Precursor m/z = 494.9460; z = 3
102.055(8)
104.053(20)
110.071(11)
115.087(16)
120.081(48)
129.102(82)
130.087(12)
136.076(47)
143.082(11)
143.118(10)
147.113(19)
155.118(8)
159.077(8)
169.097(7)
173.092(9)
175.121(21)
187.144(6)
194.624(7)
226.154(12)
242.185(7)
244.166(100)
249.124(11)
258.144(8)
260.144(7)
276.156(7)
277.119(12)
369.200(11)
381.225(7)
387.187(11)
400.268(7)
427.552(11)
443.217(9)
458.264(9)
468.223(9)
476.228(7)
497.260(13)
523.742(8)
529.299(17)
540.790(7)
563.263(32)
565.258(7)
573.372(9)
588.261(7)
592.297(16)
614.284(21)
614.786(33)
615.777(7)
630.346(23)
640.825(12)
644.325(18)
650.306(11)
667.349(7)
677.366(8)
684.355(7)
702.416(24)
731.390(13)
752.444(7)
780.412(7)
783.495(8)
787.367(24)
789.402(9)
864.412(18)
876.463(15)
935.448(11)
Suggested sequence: LKIYYATTAVDPK (99%)
Modifications: none
Molecular formula: C70H111N15O20
Matched intensity: 36%
Backbone bonds with an ion: 7 of 12
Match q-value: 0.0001
Source protein: GTPase Der (der, B2UMV5)
Protein positions: 399-411
Measured neutral mass: 1481.816 Da
Order not fixed by the main ion series: L1-K2, I3-A6, V10-D11
Labelled peaks:
102.055(8) = unknown
104.053(20) = unknown
110.071(11) = unknown
115.087(16) = unknown
120.081(48) = unknown
129.102(82) = y1-18
130.087(12) = y1-17
136.076(47) = Y immonium
143.082(11) = unknown
143.118(10) = unknown
147.113(19) = y1
155.118(8) = unknown
159.077(8) = unknown
169.097(7) = unknown
173.092(9) = unknown
175.121(21) = unknown
187.144(6) = unknown
194.624(7) = unknown
226.154(12) = y2-18
242.185(7) = b2
244.166(100) = y2
249.124(11) = unknown
258.144(8) = unknown
260.144(7) = unknown
276.156(7) = unknown
277.119(12) = unknown
369.200(11) = unknown
381.225(7) = unknown
387.187(11) = internal TAVD
400.268(7) = unknown
427.552(11) = unknown
443.217(9) = unknown
458.264(9) = y4
468.223(9) = unknown
476.228(7) = unknown
497.260(13) = unknown
523.742(8) = unknown
529.299(17) = y5
540.790(7) = unknown
563.263(32) = unknown
565.258(7) = unknown
573.372(9) = unknown
588.261(7) = unknown
592.297(16) = unknown
614.284(21) = unknown
614.786(33) = unknown
615.777(7) = unknown
630.346(23) = y6
640.825(12) = unknown
644.325(18) = unknown
650.306(11) = unknown
667.349(7) = unknown
677.366(8) = unknown
684.355(7) = unknown
702.416(24) = unknown
731.390(13) = y7
752.444(7) = b6
780.412(7) = unknown
783.495(8) = unknown
787.367(24) = unknown
789.402(9) = unknown
864.412(18) = unknown
876.463(15) = unknown
935.448(11) = unknown
Apparently also in the isolation window: AAFEEAGYFQGHR/3 at m/z 494.90, with 143.08 b2, 369.20 y3, 497.26 y4, 644.33 y5, 864.41 y7, 935.45 y8

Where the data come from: The material is from Akkermansia muciniphila ATCC BAA-835. The sample: strain: MucT (ATCC BAA-835); material: cells; medium: basal medium; treatment: vehicle control; time: 12 h. Cleavage enzyme: trypsin. Fragmentation by HCD; spectra measured on Orbitrap Exploris 480.